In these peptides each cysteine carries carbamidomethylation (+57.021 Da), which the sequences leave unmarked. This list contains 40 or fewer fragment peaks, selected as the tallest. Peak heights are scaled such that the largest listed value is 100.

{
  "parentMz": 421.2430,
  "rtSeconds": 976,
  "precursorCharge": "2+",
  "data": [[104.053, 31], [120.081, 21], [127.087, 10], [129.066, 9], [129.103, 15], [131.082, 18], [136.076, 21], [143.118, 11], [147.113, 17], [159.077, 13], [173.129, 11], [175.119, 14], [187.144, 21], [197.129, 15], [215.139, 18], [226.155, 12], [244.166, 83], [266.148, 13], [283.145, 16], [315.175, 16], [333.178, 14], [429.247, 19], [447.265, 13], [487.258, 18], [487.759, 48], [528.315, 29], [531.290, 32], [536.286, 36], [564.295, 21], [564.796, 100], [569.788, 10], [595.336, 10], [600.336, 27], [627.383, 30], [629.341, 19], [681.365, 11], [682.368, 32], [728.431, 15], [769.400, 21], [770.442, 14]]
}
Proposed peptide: AGLEQVPK - very high
Calculated monoisotopic mass: 840.4705 Da
Precursor mass error: +1.1 ppm
Matched intensity: 20%
Cleavages seen: 5 of 7
Protein: Monocyte differentiation antigen CD14 (CD14, P08571)
Position in protein: 286-293
Species: Homo sapiens
Measured neutral mass: 840.471 Da
Cleavage: one end was not made by the enzyme
Order not shown by the fragments: E4-V6
Assignments: y2+ = 244.166; y5+ = 600.336; y1+ = 147.113; y1-H2O+ = 129.103; y7+ = 770.442; y2-H2O+ = 226.155; b2+ = 129.066

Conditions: The sample was taken from Homo sapiens. Conditions of this sample: method: Orbitrap Fusion Lumos, trypsin digest, EThcD. Digestion protease: trypsin. MS2 fragmentation method: HCD.